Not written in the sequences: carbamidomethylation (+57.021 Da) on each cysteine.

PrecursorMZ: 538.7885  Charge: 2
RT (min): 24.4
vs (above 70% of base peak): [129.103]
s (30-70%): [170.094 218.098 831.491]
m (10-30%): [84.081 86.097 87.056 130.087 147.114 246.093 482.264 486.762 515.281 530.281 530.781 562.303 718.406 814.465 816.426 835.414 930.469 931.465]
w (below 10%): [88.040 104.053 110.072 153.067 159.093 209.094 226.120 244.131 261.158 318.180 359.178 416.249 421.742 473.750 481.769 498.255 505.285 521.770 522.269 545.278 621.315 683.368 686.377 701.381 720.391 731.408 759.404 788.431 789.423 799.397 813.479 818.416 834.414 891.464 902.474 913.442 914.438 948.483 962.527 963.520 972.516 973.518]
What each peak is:
- 147.114: y1 +K
- 261.158: y2 +N
- 318.180: y3 +G
- 562.303: y5 +PF
- 718.406: y6 +R
- 831.491: y7 +I
- 416.249: y7++
- 962.527: y8 +M
- 481.769: y8++
- 246.093: b2 +NM
- 359.178: b3 +I
- 515.281: b4 +R
- 759.404: b6 +PF
- 816.426: b7 +G
- 930.469: b8 +N
- 129.103: y1-H2O
- 130.087: y1-NH3
- 244.131: y2-NH3
- 545.278: y5-NH3
- 701.381: y6-NH3
- 814.465: y7-NH3
- 498.255: b4-NH3
- 799.397: b7-NH3
- 913.442: b8-NH3
- 87.056: a1
- 218.098: a2
- 731.408: a6
- 788.431: a7
- 902.474: a8
- 530.281: p-NH3++
- 84.081: immonium K-NH3
- 86.097: immonium L/I
- 104.053: immonium M
- 530.781: p-NH3++ iso1
Hits:
1) NMIRPFGNK	confident, 99%
Modified residues: none
Formula: C47H77N15O12S
Calculated monoisotopic mass: 1075.5597 Da
Intensity explained: 68%
Backbone bonds with an ion: 7 of 8
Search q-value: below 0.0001
Neutral mass: 1075.562 Da

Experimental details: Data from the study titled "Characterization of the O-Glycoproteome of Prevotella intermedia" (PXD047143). The specimen is from Prevotella intermedia ATCC 25611 = DSM 20706. Protein digestion was performed with trypsin. Instrument = Orbitrap Fusion Lumos.